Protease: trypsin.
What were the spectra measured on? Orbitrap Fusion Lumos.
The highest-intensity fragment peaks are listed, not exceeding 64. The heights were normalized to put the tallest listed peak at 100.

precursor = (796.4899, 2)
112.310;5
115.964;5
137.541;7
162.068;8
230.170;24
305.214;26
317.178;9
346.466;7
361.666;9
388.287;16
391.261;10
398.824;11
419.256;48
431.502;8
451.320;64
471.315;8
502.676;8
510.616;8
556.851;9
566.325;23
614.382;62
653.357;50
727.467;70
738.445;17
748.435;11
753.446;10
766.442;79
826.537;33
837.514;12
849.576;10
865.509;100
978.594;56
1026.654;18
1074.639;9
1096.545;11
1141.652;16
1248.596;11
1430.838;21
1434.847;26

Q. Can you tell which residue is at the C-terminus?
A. K, lysine.

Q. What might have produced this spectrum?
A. (+304.21)-NFSLVLYK(+304.21)
Match probability: 0.99

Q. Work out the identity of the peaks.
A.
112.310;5 ?
115.964;5 ?
137.541;7 ?
162.068;8 ?
230.170;24 ?
305.214;26 whole tag
317.178;9 ?
346.466;7 ?
361.666;9 ?
388.287;16 ?
391.261;10 a1
398.824;11 ?
419.256;48 b1
431.502;8 ?
451.320;64 y1
471.315;8 ?
502.676;8 ?
510.616;8 ?
556.851;9 ?
566.325;23 b2
614.382;62 y2
653.357;50 b3
727.467;70 y3
738.445;17 a4
748.435;11 b4-H2O
753.446;10 ?
766.442;79 b4
826.537;33 y4
837.514;12 a5
849.576;10 ?
865.509;100 b5
978.594;56 b6
1026.654;18 y6
1074.639;9 ?
1096.545;11 ?
1141.652;16 b7
1248.596;11 ?
1430.838;21 ?
1434.847;26 ?